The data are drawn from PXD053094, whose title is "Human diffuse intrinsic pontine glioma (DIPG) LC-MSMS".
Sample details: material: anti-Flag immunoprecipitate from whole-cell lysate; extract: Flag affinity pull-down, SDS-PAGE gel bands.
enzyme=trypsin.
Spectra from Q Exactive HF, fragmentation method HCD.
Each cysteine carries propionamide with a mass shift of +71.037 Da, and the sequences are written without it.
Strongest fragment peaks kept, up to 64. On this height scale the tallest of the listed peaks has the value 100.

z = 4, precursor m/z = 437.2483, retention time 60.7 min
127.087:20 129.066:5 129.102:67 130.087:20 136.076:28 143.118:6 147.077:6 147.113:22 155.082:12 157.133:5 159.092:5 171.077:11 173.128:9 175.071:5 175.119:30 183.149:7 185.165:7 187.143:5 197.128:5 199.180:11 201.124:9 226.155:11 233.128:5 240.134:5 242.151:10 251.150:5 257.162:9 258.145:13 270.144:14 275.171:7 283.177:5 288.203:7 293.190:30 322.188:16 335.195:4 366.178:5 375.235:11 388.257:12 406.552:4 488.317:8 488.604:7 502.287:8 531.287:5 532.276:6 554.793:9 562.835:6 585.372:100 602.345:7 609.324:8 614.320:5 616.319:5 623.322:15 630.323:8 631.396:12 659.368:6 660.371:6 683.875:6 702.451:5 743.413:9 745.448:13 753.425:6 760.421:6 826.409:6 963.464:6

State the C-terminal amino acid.
That is lysine (K).

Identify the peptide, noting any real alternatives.
GPKPYSLHLDHIIQK, 0.99

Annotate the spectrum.
127.087: a2
129.102: y1-H2O
130.087: y1-NH3
136.076: Imm-Y
147.113: y1
155.082: b2
257.162: y2-H2O
258.145: y2-NH3
275.171: y2
283.177: b3
335.195: y8(3+)
366.178: int HLD
388.257: y3
488.604: y12(3+)
502.287: y8(2+)
554.793: b10(2+)
602.345: y10(2+)
614.320: b11-H2O(2+)
623.322: b11(2+)
630.323: b6
683.875: y11(2+)
743.413: b7
753.425: y6

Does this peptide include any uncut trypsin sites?
There are none.